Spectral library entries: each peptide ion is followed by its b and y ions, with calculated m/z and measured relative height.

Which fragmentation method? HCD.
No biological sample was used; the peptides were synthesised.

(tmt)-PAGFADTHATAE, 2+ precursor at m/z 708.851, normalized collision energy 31
148.060 5 y1
219.098 9 y2
320.145 2 y3
391.182 4 y4
398.260 5 b2
455.282 3 b3
510.225 4 y10++
513.764 100 b8++
528.241 6 y5
549.282 85 b9++
599.806 66 b10++
602.350 8 b4
629.289 12 y6
635.325 25 b11++
673.387 7 b5
788.414 63 b6
889.462 58 b7
1026.521 8 b8
1097.558 2 b9

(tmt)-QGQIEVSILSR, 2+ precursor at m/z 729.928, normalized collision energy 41
175.119 87 y1
262.151 15 y2
358.229 53 b1
375.235 16 y3
415.250 25 b2
488.319 3 y4
543.309 89 b3
575.351 14 y5
656.393 61 b4
674.420 53 y6
785.435 100 b5
803.462 18 y7
884.504 30 b6
916.546 25 y8
971.536 67 b7
1044.605 6 y9
1084.620 19 b8
1101.626 61 y10
1197.704 5 b9

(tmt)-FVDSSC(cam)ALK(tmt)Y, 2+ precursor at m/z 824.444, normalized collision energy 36
182.081 1 y1
377.239 59 b1
476.307 28 b2
539.339 50 y2
591.334 100 b3
652.423 28 y3
678.366 16 b4
723.460 20 y4
733.908 36 b9++
765.398 16 b5
883.491 18 y5
925.429 34 b6
970.523 14 y6
996.466 51 b7
1057.555 55 y7
1109.550 37 b8
1172.582 29 y8
1271.650 23 y9

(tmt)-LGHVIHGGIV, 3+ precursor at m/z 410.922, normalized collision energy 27
118.086 19 y1
231.170 2 y2
269.171 6 b3++
318.705 5 b4++
375.247 2 b5++
400.276 4 b2
443.777 14 b6++
472.287 16 b7++
500.798 100 b8++
537.335 9 b3
557.340 16 b9++
595.356 1 y6
636.403 7 b4
749.487 10 b5

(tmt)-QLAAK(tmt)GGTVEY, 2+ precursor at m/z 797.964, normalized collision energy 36
182.081 3 y1
311.124 2 y2
358.229 90 b1
471.313 54 b2
485.826 34 b5++
514.337 18 b6++
542.350 62 b3
542.848 29 b7++
593.371 100 b8++
613.387 42 b4
642.906 58 b9++
707.427 90 b10++
970.645 4 b5
982.541 30 y7
1053.578 29 y8
1084.688 4 b7
1124.615 33 y9
1185.736 6 b8
1237.699 34 y10

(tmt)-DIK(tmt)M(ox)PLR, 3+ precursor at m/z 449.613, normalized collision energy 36
175.119 100 y1
288.203 1 y2
345.197 34 b1
385.256 13 y3
408.273 80 b3++
445.278 11 y5++
458.281 11 b2
481.791 28 b4++
501.820 4 y6++
530.317 1 b5++
586.859 8 b6++

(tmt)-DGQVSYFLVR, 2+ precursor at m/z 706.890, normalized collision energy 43
175.119 100 y1
274.187 11 y2
345.197 34 b1
387.271 7 y3
402.219 16 b2
530.277 65 b3
534.340 8 y4
629.346 32 b4
697.403 6 y5
716.378 56 b5
784.435 9 y6
879.441 38 b6
883.504 6 y7
1011.562 2 y8
1026.509 15 b7
1068.584 28 y9
1139.593 3 b8
1238.662 3 b9

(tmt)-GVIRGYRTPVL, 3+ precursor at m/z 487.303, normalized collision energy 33
132.102 75 y1
231.170 7 y2
287.192 4 b1
328.223 100 y3
356.737 7 b5++
386.260 75 b2
429.271 11 y4
438.269 14 b6++
499.344 29 b3
516.319 7 b7++
537.825 4 y9++
587.359 4 y10++
748.435 4 y6
805.457 29 y7

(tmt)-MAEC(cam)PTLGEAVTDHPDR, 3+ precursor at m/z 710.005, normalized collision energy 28
175.119 18 y1
262.632 22 y4++
290.146 2 y2
320.146 4 y5++
361.211 4 b1
370.670 21 y6++
387.199 52 y3
420.204 20 y7++
432.248 8 b2
455.723 27 y8++
520.244 11 y9++
524.258 69 y4
548.755 26 y10++
561.290 34 b3
605.297 16 y11++
639.284 17 y5
721.321 100 b4
740.332 57 y6
784.362 2 y14++
839.401 33 y7
871.408 8 b14++
884.402 1 y16++
910.438 30 y8
919.422 38 b6
977.448 6 b16++
1032.506 13 b7
1039.480 14 y9
1089.527 6 b8
1096.502 64 y10
1209.586 14 y11
1218.570 6 b9
1289.607 7 b10
1310.634 2 y12
1388.675 2 b11
1407.686 2 y13
1604.750 2 b13

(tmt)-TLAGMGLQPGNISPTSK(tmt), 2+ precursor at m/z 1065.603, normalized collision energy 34
331.218 22 b1
376.276 20 y1
444.302 28 b2
463.308 18 y2
515.339 33 b3
564.355 3 y3
565.324 3 y9++
572.361 24 b4
661.408 77 y4
703.401 29 b5
748.440 50 y5
760.422 31 b6
861.524 12 y6
873.507 43 b7
900.498 2 y16++
975.567 8 y7
1001.565 95 b8
1032.589 7 y8
1129.641 100 y9
1155.639 2 b10
1257.700 9 y10
1269.682 10 b11
1370.784 4 y11
1382.766 10 b12
1427.806 11 y12
1469.798 8 b13
1558.846 2 y13
1615.868 5 y14
1686.905 2 y15